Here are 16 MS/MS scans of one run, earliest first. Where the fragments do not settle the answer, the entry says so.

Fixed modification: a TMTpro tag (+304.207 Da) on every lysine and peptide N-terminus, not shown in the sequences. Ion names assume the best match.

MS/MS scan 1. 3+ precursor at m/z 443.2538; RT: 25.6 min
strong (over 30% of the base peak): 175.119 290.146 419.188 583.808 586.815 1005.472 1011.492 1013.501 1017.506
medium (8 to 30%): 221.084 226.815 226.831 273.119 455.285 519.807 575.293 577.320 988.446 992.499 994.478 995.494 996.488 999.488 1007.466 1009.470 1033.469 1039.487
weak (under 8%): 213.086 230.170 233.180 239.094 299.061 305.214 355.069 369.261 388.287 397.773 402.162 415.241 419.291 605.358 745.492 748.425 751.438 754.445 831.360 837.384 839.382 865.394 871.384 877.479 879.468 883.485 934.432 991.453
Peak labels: none made
Peptide: none found
Neutral mass: 1326.740 Da

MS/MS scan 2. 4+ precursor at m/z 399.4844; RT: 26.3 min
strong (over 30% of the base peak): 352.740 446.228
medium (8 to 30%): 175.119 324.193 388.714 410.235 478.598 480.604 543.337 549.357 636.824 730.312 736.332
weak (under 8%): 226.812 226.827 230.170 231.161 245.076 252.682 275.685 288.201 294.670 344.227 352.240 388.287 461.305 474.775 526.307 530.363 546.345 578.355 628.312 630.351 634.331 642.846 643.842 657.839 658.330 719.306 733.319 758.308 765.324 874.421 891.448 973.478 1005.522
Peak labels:
mz,ion
175.119,y1
231.161,b1++
245.076,int. DE
324.193,b3++
344.227,y3-NH3++
352.740,y3++
388.714,b4++
446.228,b5++
474.775,y5++
530.363,int. PK
630.351,b3-NH3
874.421,b5-NH3
891.448,b5
Peptide: RADEDPKR
P(correct): 85%
Next best: n/a
Modifications: only the fixed ones | Formula: C55[13C]14H117N17[15N]4O21 | Monoisotopic mass: 1593.9084 Da | Error: +0.1 ppm | Matched intensity: 55% | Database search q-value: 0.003 | Protein match: Fused isobutyryl-CoA mutase (icmF, Q6MLZ8) | Location: 572-579 | Neutral mass: 1593.908 Da | Order taken from the database: A2-D3, P6-K7

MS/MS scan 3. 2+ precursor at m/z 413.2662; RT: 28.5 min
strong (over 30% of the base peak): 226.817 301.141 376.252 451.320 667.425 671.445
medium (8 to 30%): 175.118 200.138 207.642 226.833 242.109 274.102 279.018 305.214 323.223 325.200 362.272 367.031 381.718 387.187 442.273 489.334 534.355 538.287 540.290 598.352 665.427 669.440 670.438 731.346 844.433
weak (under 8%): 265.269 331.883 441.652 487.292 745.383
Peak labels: none made
Peptide: no confident match
Neutral mass: 824.518 Da

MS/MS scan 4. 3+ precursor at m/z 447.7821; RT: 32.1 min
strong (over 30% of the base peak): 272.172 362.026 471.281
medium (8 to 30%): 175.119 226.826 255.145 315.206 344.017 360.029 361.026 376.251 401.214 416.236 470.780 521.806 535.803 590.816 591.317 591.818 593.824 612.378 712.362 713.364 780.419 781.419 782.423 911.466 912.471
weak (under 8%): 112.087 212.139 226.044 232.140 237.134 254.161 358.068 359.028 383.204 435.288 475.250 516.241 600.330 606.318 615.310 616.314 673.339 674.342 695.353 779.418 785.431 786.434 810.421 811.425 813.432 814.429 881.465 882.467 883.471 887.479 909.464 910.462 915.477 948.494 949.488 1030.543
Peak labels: none made
Peptide: no reliable match
Neutral mass: 1340.324 Da

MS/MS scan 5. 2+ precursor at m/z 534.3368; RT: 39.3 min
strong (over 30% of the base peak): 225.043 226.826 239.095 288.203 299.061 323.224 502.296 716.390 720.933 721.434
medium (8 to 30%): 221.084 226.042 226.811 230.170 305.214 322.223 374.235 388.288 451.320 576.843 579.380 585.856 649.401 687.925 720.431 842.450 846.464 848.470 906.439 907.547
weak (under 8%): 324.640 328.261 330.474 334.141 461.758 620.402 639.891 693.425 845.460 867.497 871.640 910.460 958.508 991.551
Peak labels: none made
Peptide: unknown
Neutral mass: 1066.659 Da

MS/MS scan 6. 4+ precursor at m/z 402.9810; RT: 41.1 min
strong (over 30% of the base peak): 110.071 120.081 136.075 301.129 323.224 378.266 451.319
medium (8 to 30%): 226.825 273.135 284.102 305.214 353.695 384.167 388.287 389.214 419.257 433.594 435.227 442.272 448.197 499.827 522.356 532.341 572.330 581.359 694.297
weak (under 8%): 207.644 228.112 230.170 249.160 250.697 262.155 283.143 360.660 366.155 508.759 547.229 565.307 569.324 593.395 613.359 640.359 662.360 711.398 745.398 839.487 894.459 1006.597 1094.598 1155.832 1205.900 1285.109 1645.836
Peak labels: none made
Peptide: none found
Neutral mass: 1607.895 Da

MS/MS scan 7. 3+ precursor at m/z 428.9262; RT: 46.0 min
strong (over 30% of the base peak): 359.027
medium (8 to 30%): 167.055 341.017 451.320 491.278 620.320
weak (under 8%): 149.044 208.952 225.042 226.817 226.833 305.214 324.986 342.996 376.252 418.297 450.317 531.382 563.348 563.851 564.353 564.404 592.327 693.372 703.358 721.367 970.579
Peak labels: none made
Peptide: no reliable match
Neutral mass: 1283.757 Da

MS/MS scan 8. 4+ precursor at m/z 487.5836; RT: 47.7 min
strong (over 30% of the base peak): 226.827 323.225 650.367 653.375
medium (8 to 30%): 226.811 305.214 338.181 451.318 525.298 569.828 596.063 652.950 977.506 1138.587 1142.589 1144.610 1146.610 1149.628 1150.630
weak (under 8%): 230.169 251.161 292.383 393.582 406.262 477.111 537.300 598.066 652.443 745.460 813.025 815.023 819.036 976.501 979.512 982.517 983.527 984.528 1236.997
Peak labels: none made
Peptide: unidentified
Neutral mass: 1946.305 Da

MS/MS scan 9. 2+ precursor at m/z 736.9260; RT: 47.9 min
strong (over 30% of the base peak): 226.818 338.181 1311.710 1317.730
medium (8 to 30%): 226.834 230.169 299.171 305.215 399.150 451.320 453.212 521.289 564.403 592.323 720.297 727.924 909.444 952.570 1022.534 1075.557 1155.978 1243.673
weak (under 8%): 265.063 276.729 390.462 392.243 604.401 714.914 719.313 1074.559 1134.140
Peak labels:
mz,ion
305.215,intact tag
451.320,y1
521.289,b2
564.403,y2
592.323,b3
727.924,precursor-H2O++
909.444,b6
952.570,y6
1022.534,b7
Peptide: TDATTDLK
P(correct): 50%
Next best: n/a
Neutral mass: 1471.837 Da

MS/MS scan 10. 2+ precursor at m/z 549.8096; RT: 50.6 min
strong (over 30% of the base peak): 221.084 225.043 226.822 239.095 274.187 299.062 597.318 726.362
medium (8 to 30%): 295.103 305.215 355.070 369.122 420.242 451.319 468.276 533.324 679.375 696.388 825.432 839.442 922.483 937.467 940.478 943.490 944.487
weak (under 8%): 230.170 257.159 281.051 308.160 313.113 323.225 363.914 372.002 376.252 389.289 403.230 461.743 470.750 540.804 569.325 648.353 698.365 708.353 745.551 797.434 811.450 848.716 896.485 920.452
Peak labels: none made
Peptide: no reliable match
Neutral mass: 1097.605 Da

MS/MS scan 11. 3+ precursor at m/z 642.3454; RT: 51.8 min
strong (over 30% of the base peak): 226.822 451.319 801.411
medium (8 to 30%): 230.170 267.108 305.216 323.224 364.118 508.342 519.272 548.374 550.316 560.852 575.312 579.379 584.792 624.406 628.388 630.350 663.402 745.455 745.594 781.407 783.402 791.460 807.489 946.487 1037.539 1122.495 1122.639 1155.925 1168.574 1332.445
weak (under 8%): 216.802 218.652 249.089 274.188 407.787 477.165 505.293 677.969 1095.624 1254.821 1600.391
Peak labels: none made
Peptide: no peptide assigned
Neutral mass: 1924.014 Da

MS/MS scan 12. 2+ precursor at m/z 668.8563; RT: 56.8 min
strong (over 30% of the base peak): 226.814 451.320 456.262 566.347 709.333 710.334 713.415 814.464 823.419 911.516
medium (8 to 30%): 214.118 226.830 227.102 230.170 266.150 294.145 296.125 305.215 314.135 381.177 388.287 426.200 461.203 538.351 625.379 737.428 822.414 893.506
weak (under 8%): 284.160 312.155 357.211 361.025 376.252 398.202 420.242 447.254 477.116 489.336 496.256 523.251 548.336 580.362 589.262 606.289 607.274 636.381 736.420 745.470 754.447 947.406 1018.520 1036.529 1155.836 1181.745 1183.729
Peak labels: none made
Peptide: not identified
Neutral mass: 1335.698 Da

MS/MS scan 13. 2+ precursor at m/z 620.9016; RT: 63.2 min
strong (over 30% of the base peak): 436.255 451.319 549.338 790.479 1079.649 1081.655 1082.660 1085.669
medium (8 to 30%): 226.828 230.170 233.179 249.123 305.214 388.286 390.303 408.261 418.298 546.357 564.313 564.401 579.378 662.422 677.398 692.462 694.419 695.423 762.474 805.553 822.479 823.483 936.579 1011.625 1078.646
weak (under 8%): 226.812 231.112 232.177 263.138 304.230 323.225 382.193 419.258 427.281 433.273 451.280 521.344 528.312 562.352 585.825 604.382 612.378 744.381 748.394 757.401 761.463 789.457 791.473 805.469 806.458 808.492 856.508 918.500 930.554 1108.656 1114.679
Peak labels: none made
Peptide: no peptide assigned
Neutral mass: 1239.789 Da

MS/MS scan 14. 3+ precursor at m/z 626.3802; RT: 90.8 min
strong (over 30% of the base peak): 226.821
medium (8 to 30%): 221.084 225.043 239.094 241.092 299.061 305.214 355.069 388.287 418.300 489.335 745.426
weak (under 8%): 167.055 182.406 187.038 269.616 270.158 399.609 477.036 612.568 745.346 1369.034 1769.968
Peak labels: none made
Peptide: not identified
Neutral mass: 1876.119 Da

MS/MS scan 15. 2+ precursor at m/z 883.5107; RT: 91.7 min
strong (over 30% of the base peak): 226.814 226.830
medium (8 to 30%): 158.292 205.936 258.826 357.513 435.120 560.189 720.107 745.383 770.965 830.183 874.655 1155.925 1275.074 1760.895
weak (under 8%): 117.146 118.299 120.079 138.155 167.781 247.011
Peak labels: none made
Peptide: not identified
Neutral mass: 1765.007 Da

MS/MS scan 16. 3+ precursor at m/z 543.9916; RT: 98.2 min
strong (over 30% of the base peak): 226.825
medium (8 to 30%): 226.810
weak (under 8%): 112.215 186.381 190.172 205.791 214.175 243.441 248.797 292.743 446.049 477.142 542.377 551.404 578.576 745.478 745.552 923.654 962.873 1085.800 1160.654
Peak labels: none made
Peptide: unknown
Neutral mass: 1628.953 Da

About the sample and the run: Organism: Bdellovibrio bacteriovorus HD100. The sample: strain: HD100 and K-12 MG1655; material: cell pellet; genotype: wild type; medium: Ca/HEPES buffer. Proteolytic enzyme: trypsin. For these measurements the instrument was Orbitrap Fusion Lumos.